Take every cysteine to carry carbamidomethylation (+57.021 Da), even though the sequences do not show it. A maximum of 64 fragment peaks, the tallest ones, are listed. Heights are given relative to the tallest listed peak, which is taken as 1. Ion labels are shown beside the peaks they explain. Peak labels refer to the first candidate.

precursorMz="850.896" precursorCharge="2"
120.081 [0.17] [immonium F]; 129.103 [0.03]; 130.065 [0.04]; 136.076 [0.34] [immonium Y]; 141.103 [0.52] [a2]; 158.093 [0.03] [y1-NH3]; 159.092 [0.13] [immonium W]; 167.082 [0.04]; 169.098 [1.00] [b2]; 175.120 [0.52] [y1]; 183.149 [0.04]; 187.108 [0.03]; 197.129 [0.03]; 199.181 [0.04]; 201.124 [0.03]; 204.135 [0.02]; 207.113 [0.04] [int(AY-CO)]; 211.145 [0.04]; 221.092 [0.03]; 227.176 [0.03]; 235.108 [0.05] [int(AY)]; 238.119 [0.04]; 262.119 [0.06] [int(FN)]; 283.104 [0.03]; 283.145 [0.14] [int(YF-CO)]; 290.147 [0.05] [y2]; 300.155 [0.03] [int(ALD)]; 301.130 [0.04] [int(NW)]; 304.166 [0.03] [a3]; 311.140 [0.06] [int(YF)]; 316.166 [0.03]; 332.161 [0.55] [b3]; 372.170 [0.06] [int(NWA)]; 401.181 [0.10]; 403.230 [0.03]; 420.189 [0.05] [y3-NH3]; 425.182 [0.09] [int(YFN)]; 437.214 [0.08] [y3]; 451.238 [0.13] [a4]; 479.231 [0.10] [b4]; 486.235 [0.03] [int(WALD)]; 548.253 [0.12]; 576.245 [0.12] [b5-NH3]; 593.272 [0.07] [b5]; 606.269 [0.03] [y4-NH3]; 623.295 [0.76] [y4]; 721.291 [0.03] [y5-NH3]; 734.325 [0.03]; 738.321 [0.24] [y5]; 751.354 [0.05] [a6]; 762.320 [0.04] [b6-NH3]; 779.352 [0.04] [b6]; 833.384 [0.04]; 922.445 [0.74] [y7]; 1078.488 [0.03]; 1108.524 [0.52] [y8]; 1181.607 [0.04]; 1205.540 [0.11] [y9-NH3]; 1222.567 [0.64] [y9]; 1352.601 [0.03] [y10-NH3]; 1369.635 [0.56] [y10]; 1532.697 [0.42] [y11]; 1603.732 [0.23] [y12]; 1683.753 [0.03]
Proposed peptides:
  PAYFNWALDWFDR, probability 0.99
Modified residues: none | Intensity explained: 91% | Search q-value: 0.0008 | From protein: Acetyl-coenzyme A synthetase (acsA1, A0ABY3YVV4) | Species: Streptomyces rimosus | Precursor neutral mass: 1699.777 Da | Residues the ladder does not order: A7-L8

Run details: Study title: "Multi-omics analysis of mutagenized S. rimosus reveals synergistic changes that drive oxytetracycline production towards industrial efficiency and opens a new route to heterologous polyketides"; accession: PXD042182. Origin (species): Streptomyces rimosus subsp. rimosus. Experimental condition: material: cells. Proteins were proteolysed with trypsin. The instrument was Q Exactive HF. Processing: isotope clusters collapsed and converted to charge 1; other peaks left as measured.